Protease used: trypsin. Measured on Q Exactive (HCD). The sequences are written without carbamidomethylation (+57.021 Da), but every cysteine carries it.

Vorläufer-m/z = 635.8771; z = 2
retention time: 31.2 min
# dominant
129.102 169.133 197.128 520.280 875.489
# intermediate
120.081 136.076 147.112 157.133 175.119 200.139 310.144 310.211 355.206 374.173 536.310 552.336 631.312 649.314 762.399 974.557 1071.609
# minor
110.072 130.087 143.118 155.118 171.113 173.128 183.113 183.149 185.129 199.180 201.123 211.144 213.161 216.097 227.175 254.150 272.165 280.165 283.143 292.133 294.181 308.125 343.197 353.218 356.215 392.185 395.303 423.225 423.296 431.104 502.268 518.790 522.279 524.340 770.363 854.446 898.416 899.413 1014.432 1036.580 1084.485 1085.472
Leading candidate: AKPVLLEPIM(+31.99)K [0.90]
Modifications: dioxidation on M10; Formula: C58H103N13O16S; Precursor mass error: +2.4 ppm; Measured neutral mass: 1269.740 Da; Residues the ladder does not order: A1-K2, L6-E7
Labelled peaks:
y1-18	129.102
y1-17	130.087
y1	147.112
PV-28 internal	169.133
b2-17	183.113
PI-28 internal	183.149
PV internal	197.128
LL-28 internal	199.180
b2	200.139
PI internal	211.144
VL internal	213.161
LL internal	227.175
b3-17	280.165
y2-18	292.133
y2	310.144
PVL internal	310.211
LLE internal	356.215
PIM(+31.99) internal	374.173
y3	423.225
PVLL internal	423.296
y4-18	502.268
y4	520.280
y9(2+)	536.310
PVLLE internal	552.336
y5-18	631.312
y6	762.399
y7	875.489
y8	974.557
y9	1071.609